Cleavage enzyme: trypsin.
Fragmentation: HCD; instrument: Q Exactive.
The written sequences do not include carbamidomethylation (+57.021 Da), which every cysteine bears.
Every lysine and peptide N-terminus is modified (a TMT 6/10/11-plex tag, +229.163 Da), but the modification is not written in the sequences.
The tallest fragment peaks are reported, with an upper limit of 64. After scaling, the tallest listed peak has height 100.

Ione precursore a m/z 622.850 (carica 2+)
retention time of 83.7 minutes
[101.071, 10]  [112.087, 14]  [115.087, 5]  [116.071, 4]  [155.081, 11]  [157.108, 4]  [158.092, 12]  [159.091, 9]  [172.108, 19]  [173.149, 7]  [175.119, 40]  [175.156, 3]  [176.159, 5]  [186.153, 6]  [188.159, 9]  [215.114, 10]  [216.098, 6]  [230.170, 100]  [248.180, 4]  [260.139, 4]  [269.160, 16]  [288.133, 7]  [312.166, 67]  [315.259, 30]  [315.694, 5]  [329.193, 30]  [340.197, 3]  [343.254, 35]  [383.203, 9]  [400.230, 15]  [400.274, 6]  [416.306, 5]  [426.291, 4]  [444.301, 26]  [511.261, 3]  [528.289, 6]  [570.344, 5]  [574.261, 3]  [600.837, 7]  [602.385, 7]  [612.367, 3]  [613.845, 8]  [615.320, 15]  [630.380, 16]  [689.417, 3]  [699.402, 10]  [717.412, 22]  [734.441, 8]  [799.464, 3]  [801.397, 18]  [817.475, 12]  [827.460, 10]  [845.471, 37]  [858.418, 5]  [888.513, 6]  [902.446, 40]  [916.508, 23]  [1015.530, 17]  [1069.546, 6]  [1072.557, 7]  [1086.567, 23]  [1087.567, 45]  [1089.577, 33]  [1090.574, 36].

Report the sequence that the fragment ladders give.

Precursor (2+) at m/z 622.850: neutral mass 1243.685 Da.

y series from the C-terminal end, starting value H2O + H+ (19.018):
y1 175.119: +156.101 = R
y3 329.193: +154.074 = a gap that fits G + P (order open)
y4 400.230: +71.037 = A
y5 528.289: +128.059 = Q
y6 615.320: +87.031 = S
y7 801.397: +186.077 = W
y8 902.446: +101.049 = T
Remainder from the last y ion to MH+: 342.25 = L/I with the terminal +229.16

b-ion series, N-terminus onward, starting at 1.007 (a proton):
b1 343.254: +342.247 = L/I with the terminal +229.16
b2 444.301: +101.047 = T
b3 630.380: +186.079 = W
b4 717.412: +87.032 = S
b5 845.471: +128.059 = Q
b6 916.508: +71.037 = A
Final b -> MH+ less water: 310.17 = a gap (residues unknown)

That gives LTWSQA(154.074 Da)R; these steps do not settle the rest. L = Leu or Ile.

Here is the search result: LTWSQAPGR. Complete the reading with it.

- PG: calculated 154.074, observed 154.074
Peptide mass: 1243.688 Da (calculated).

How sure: 99%
Fragment matches: {"175.119": "y1", "329.193": "y3", "400.230": "y4", "528.289": "y5", "615.320": "y6", "801.397": "y7", "902.446": "y8", "343.254": "b1", "444.301": "b2", "630.380": "b3", "717.412": "b4", "845.471": "b5", "916.508": "b6", "157.108": "y1-18", "158.092": "y1-17", "215.114": "y2-17", "312.166": "y3-17", "383.203": "y4-17", "511.261": "y5-17", "426.291": "b2-18", "612.367": "b3-18", "699.402": "b4-18", "827.460": "b5-18", "315.259": "a1", "416.306": "a2", "602.385": "a3", "689.417": "a4", "817.475": "a5", "888.513": "a6", "613.845": "p-18(2+)", "155.081": "int(PG)", "216.098": "int(SQ)", "260.139": "int(TW-28)", "288.133": "int(TW)", "101.071": "immonium Q", "112.087": "immonium R-17", "159.091": "immonium W", "230.170": "cleaved tag"}